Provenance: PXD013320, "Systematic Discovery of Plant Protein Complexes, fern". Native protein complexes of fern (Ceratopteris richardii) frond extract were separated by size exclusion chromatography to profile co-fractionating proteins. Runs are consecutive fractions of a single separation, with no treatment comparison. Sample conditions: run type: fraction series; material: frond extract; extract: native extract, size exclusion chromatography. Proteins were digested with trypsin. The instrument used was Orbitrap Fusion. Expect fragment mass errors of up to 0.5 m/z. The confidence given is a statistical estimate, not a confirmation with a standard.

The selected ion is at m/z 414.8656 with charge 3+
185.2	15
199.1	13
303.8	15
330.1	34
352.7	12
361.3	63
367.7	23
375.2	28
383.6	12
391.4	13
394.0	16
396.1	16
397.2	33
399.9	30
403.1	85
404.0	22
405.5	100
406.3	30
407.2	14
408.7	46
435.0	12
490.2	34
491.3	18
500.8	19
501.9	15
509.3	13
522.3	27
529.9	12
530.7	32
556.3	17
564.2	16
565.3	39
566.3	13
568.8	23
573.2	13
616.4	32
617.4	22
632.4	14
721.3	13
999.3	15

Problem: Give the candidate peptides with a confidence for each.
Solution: LEHEPDFMKP
Chance of being right: 0.99
Other contenders: none

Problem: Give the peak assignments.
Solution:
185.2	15 unassigned
199.1	13 unassigned
303.8	15 b5++
330.1	34 unassigned
352.7	12 unassigned
361.3	63 b6++
367.7	23 y6++
375.2	28 y3
383.6	12 unassigned
391.4	13 unassigned
394.0	16 unassigned
396.1	16 unassigned
397.2	33 unassigned
399.9	30 unassigned
403.1	85 unassigned
404.0	22 unassigned
405.5	100 unassigned
406.3	30 unassigned
407.2	14 unassigned
408.7	46 unassigned
435.0	12 b7++
490.2	34 unassigned
491.3	18 unassigned
500.8	19 unassigned
501.9	15 unassigned
509.3	13 b4
522.3	27 y4
529.9	12 unassigned
530.7	32 unassigned
556.3	17 unassigned
564.2	16 b9++
565.3	39 y9++
566.3	13 unassigned
568.8	23 unassigned
573.2	13 unassigned
616.4	32 unassigned
617.4	22 unassigned
632.4	14 unassigned
721.3	13 b6
999.3	15 b8